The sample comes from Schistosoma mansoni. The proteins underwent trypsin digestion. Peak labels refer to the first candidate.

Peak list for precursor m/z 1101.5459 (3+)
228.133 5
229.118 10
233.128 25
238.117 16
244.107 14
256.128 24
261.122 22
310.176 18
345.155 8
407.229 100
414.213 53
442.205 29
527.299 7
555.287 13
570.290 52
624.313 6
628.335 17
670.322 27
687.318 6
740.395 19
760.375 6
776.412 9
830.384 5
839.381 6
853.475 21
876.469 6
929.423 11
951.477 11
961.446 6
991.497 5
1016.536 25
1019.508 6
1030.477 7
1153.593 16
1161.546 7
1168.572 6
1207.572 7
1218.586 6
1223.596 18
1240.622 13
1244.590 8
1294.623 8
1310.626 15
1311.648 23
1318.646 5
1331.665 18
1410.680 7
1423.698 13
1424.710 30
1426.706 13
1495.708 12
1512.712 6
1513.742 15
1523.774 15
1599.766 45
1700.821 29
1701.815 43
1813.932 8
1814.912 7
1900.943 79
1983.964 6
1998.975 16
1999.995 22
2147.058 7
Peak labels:
y(2) +YK	310.176
y(3) +P	407.229
y(4) +Y	570.290
y(6) +GL	740.395
y(7) +L	853.475
y(8) +Y	1016.536
y(9) +H	1153.593
y(10) +S	1240.622
y(11) +A	1311.648
y(13) +SN	1512.712
y(14) +S	1599.766
y(15) +T	1700.821
y(16) +L	1813.932
y(17) +S	1900.943
y(18) +V	1999.995
y(19) +F	2147.058
y(25)++	1410.680
b(3) +AGV	228.133
b(26)++	1310.626
y(10)-NH3	1223.596
y(11)-NH3	1294.623
y(13)-NH3	1495.708
y(18)-H2O++	991.497
LD internal	229.118
YP-CO internal	233.128
PTG-H2O internal	238.117
GW internal	244.107
PTG internal	256.128
YP internal	261.122
TGW internal	345.155
HYL internal	414.213
PTGW internal	442.205
PTGWL internal	555.287
y(15) M+1	1701.815
Leading candidate: AGVPTGWLDASTFVSLTSSNASHYLGLYPYK
Assignment confidence: 99%
Competing matches: none
Molecular formula: C153H224N36O46
Monoisotopic mass: 3301.6295 Da
Mass error: -4.1 ppm
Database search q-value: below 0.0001
Measured neutral mass: 3301.616 Da